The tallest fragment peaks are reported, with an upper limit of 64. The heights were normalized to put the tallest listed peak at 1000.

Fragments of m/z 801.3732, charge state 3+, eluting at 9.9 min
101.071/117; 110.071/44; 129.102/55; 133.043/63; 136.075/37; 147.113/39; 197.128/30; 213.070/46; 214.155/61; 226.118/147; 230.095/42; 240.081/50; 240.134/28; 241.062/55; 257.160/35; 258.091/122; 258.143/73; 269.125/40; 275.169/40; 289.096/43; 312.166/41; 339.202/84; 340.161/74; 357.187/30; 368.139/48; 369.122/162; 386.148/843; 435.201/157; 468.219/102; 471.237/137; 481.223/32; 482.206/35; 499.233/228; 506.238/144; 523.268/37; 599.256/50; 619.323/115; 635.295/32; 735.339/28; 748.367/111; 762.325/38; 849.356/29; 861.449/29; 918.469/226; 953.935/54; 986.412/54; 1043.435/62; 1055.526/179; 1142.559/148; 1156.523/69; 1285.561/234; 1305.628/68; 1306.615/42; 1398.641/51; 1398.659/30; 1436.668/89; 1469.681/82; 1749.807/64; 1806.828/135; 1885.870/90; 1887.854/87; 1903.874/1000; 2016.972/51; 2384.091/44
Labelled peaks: imm Q at 101.071; imm H at 110.071; y(1)-H2O at 129.102; a(1) at 133.043; imm Y at 136.075; y(1) at 147.113; internal PQ at 226.118; a(2) at 230.095; b(2)-H2O at 240.081; y(2)-H2O at 257.160; b(2) at 258.091; y(2)-NH3 at 258.143; internal PGGG at 269.125; y(2) at 275.169; internal C(cam)Q at 289.096; internal PQL at 339.202; internal PGGGA at 340.161; b(3)-H2O at 368.139; b(3)-NH3 at 369.122; b(3) at 386.148; y(3) at 435.201; internal PGGGAQ at 468.219; a(4) at 471.237; b(4)-H2O at 481.223; b(4)-NH3 at 482.206; b(4) at 499.233; y(4) at 506.238; y(5) at 619.323; b(6)-H2O at 635.295; y(6) at 748.367; b(15)-H2O 2+ at 762.325; y(7) at 861.449; y(8) at 918.469; y(9) at 1055.526; y(10) at 1142.559; y(11) at 1305.628; y(12) at 1436.668; y(16) at 1749.807; y(17) at 1806.828; y(18)-H2O at 1885.870; y(18) at 1903.874; y(19) at 2016.972
Peptide candidates:
  C(cam)PQLPGGGAQMYSHGIELAC(cam)QK (99%)
Molecular formula: C101H160N30O32S3
Calculated mass: 2401.0977 Da
Intensity explained: 81%
Cleavages seen: 17 of 21
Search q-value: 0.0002
Residues whose order the peaks leave open: C1-P2, G7-Q10

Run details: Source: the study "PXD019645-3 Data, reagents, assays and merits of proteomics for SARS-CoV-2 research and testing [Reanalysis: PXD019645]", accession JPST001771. Sample details: material: cells. The digesting enzyme was trypsin. The mass spectrometer used for acquisition was Orbitrap Fusion Lumos.